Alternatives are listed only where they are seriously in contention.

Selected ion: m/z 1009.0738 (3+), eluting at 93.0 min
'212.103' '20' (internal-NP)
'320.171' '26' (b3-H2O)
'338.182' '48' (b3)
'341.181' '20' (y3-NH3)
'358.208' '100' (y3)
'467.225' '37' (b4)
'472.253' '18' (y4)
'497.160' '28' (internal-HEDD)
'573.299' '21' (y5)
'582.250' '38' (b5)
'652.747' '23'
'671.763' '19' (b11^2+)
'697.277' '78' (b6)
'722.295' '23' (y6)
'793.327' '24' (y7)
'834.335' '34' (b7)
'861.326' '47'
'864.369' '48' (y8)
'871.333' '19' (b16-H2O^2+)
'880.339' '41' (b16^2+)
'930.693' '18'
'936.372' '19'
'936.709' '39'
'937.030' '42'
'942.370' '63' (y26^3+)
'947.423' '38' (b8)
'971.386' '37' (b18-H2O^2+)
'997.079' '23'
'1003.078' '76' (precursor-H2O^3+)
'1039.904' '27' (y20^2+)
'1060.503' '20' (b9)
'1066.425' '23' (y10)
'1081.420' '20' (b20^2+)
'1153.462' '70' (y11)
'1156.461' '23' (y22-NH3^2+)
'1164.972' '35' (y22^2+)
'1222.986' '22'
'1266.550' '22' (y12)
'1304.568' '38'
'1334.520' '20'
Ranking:
1. LSHEDDHILEDAGSSDISSDAAC[Methylthio]TNPNK and a calcium ion in place of two protons (+37.947 Da), position not fixed by the fragments, probability 0.90
Source protein: PHD finger protein 3 (PHF3, Q92576) | Location: 328-355 | Taxon: Homo sapiens

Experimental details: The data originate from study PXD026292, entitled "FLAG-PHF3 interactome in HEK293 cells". The analysed material came from Homo sapiens. The study identifies PHF3 as a reader of the phosphorylated RNA polymerase II C-terminal domain and a regulator of transcription and mRNA stability. This dataset maps the PHF3 interactome: FLAG-tagged PHF3 was transiently expressed in HEK293T cells and immunoprecipitated with anti-FLAG beads, with empty-vector immunoprecipitations as controls, across several independent experiments. Conditions of this sample: strain: HEK293T; material: cells (anti-FLAG immunoprecipitate); time: 48 h after transfection. The proteins underwent trypsin digestion. Fragmentation by HCD; spectra measured on Q Exactive.